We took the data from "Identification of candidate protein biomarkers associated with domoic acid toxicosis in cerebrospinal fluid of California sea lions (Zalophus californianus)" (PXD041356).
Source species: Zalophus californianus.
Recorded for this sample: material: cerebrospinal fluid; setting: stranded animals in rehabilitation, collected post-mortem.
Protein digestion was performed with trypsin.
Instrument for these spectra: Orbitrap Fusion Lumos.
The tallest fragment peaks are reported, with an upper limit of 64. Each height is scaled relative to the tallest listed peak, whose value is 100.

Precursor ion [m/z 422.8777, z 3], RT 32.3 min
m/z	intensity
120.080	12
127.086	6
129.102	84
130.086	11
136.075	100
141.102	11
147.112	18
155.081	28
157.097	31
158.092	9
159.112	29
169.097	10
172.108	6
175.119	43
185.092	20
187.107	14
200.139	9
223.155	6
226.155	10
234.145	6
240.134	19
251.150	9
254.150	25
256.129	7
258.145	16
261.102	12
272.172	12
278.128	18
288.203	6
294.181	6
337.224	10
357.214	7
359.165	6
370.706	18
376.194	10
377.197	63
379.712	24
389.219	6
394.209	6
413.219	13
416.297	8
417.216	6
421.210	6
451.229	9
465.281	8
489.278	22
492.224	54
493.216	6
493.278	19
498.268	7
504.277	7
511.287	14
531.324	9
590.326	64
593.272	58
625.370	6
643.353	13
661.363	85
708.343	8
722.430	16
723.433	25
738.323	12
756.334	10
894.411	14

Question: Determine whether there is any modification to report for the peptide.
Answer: No, none.

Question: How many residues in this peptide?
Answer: Its length is 11 residues.

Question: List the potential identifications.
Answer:
  EKPGVYTDVCR, 99%

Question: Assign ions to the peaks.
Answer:
ion	m/z
y1	175.119
y2	278.128
y3	377.197
y4	492.224
y5	593.272
y6	756.334
b2	258.145
b5	511.287
y1-NH3	158.092
y2-NH3	261.102
y6-H2O	738.323
y8-H2O	894.411
b2-H2O	240.134
b3-H2O++	169.097
b4-H2O	394.209
b5-H2O	493.278
int. PGV	254.150
int. PGVY	417.216
int. GVYT	421.210
imm Y	136.075

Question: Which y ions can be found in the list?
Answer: y1, y2, y3, y4, y5 and y6.

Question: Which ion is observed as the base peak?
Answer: Ion imm Y is the peak at m/z 136.075: the immonium ion of tyrosine.